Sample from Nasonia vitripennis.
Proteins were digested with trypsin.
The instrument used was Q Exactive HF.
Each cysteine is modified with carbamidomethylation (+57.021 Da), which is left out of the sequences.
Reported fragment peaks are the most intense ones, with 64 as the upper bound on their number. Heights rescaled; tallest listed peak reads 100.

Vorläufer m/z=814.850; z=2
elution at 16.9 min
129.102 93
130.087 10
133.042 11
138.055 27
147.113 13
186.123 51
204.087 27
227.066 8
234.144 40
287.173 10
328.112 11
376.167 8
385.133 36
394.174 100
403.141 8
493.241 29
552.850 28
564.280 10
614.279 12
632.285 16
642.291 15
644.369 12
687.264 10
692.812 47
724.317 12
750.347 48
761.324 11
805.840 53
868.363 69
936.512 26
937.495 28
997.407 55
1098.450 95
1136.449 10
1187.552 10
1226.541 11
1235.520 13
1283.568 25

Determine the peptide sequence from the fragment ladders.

Since the precursor at m/z 814.850 has charge 2+, its neutral mass is 1627.685 Da.

Reading from the C-terminal end, the y series starts at water plus a proton (19.018):
y1 147.113: +128.095 = K
y2 234.144: +87.031 = S
y3 394.174: +160.030 = C(+57.02)
y4 493.241: +99.067 = V
y5 564.280: +71.039 = A
y6 724.317: +160.037 = C(+57.02)
y8 868.363: +144.046 = a gap that fits G + S (order open)
y9 997.407: +129.044 = E
y10 1098.450: +101.043 = T
y11 1226.541: +128.091 = K
y12 1283.568: +57.027 = G
Intact peptide (MH+) less the final y ion: 345.12 = a gap of unknown composition

From the N-terminus, the b series, with one proton (1.007) as its origin:
b 403.141: +402.134 = a gap of unknown composition
b 632.285: +229.144 = a gap that fits K + T (order open)
b 761.324: +129.039 = E
b 1136.449: +375.125 = a gap of unknown composition
b 1235.520: +99.071 = V
(MH+ - H2O) less the final b ion: 375.16 = a gap of unknown composition

The steps fix {345.12}GKTE{144.046}CAVCSK, where a mass stands for residues that they leave open.

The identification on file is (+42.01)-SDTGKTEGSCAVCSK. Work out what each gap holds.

- (+42.01)-SDT: calculated 345.117, observed 345.12
- GS: calculated 144.053, observed 144.046
Calculated mass 1627.682 Da; observed 1627.685 Da.

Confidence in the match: 99%
Marked peaks: {"y1-H2O+": 129.102, "y1-NH3+": 130.087, "immonium C(cam)": 133.042, "y1+": 147.113, "int GK": 186.123, "b2-H2O+": 227.066, "y2+": 234.144, "int TGK": 287.173, "b3-H2O+": 328.112, "y3-H2O+": 376.167, "b4-H2O+": 385.133, "y3+": 394.174, "b4+": 403.141, "y4+": 493.241, "y5+": 564.280, "b6-H2O+": 614.279, "b6+": 632.285, "y12++": 642.291, "y13++": 692.812, "y6+": 724.317, "b7+": 761.324, "precursor-H2O++": 805.840, "y8+": 868.363, "y9+": 997.407, "y10+": 1098.450, "b11+": 1136.449, "y11+": 1226.541, "b12+": 1235.520, "y12+": 1283.568}